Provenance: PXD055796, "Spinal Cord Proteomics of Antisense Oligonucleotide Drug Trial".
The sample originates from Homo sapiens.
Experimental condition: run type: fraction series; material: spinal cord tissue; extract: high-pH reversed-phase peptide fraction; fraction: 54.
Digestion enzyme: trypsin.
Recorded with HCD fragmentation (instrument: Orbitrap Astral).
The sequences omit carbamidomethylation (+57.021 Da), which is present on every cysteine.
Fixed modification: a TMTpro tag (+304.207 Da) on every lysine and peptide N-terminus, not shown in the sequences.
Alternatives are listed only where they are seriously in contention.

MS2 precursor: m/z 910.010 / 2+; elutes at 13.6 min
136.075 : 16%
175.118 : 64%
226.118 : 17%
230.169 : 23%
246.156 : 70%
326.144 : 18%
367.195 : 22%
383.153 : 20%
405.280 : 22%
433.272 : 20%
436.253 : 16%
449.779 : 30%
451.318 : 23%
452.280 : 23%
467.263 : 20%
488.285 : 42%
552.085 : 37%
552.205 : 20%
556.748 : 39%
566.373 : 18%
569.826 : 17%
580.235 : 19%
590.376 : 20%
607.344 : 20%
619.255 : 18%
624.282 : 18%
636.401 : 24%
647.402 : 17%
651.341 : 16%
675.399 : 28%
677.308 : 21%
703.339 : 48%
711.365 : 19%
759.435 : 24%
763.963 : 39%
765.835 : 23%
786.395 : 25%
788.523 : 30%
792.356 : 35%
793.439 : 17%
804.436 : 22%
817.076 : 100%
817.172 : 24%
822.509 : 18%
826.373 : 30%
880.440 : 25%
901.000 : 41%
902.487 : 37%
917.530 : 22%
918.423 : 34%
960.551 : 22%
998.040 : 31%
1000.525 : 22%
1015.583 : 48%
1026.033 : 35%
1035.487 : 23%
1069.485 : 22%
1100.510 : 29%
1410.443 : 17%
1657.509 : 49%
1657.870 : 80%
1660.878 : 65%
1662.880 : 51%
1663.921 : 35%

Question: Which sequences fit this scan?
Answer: QELELVVSELEAR (firm, 99%)

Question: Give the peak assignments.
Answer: 175.118 [y1], 246.156 [y2], 405.280 [a1], 433.272 [b1], 488.285 [y4], 647.402 [a3], 675.399 [b3], 786.395 [y7-NH3], 804.436 [b4], 901.000 [prec-H2O²⁺], 902.487 [y8], 917.530 [b5], 1015.583 [y9]